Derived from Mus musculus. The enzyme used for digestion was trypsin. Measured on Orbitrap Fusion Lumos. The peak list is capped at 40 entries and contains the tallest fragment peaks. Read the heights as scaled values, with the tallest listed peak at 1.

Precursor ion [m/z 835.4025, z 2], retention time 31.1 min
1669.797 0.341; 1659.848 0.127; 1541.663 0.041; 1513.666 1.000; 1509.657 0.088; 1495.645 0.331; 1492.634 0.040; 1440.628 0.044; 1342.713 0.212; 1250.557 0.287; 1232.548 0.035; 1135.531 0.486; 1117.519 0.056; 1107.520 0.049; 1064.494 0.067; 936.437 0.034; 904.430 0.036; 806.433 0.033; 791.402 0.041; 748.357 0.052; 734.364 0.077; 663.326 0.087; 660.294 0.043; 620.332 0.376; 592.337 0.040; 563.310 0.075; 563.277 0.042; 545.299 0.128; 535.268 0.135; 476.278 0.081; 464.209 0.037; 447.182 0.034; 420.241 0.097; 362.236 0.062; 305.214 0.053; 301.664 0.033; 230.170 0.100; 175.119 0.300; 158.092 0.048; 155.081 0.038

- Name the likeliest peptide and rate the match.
  [TMTpro]-DDAGASTANVSSDR
Est. probability: 99%

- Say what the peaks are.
  1135.53 = y12, 1669.80 = precursor, 175.12 = y1, 1250.56 = y13, 535.27 = b2, 420.24 = b1, 663.33 = b4, 734.36 = b5, 1064.49 = y11, 1117.52 = y12-H2O, 305.21 = intact tag, 748.36 = y7, 1107.52 = b9, 158.09 = y1-NH3, 660.29 = y6-NH3, 563.28 = y5, 464.21 = y4, 904.43 = b7-H2O, 1232.55 = y13-H2O, 447.18 = y4-NH3, 936.44 = y9

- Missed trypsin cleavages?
  No missed cleavages.

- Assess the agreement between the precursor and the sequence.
  Using the theoretical m/z of 835.4011, one obtains an error of +1.7 ppm.

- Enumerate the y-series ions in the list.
  y1, y4, y5, y7, y9, y11, y12 and y13.